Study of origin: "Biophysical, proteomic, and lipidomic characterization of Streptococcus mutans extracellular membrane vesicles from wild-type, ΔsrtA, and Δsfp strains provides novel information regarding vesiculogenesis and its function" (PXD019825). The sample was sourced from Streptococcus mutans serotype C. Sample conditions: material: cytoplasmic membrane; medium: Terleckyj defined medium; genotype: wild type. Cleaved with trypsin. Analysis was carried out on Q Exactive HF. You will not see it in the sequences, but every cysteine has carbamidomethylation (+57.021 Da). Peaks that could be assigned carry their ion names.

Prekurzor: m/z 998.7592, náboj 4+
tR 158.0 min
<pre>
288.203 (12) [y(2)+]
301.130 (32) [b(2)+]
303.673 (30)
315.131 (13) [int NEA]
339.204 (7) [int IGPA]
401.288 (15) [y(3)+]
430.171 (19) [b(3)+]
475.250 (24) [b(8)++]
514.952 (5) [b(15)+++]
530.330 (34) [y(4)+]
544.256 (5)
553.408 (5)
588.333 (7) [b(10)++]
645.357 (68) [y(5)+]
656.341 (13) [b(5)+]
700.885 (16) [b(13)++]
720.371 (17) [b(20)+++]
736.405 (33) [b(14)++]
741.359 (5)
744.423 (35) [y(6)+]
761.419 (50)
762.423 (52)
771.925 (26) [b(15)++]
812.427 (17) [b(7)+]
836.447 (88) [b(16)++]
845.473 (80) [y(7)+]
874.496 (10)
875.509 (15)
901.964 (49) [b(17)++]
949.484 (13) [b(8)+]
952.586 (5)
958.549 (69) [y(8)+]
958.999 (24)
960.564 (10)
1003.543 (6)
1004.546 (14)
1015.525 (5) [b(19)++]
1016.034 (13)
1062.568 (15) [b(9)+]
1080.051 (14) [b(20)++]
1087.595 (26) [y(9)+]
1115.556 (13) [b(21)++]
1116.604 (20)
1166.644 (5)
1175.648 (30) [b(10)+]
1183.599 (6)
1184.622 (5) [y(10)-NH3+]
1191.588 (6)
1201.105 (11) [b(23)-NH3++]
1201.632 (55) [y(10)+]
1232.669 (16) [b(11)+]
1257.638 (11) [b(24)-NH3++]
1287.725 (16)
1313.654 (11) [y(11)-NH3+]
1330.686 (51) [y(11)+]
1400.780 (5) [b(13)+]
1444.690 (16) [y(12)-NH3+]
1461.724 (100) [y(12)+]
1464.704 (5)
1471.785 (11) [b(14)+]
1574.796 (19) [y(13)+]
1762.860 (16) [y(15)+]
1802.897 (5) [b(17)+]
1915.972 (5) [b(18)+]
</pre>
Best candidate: YHEILGVHIIGPAAAEMINEASTIMENELTVDELLR 99%
Chemical formula: C175H283N45O57S2
Explained intensity: 79%
Bonds covered: 29 of 35
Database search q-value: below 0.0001
Precursor neutral mass: 3991.008 Da
Residues whose order the peaks leave open: Y1-H2, G6-V7, P12-A13, S22-T23, L35-R36
Another precursor seems to contribute: KVILVGDGAVGSSYAFALVNQGIAQELGIIEIPQLFEK, 4+, precursor 997.55. Ions: b(5)+ 553.408, y(6)+ 761.419, y(7)+ 874.496, b(10)+ 952.586, y(8)+ 1003.543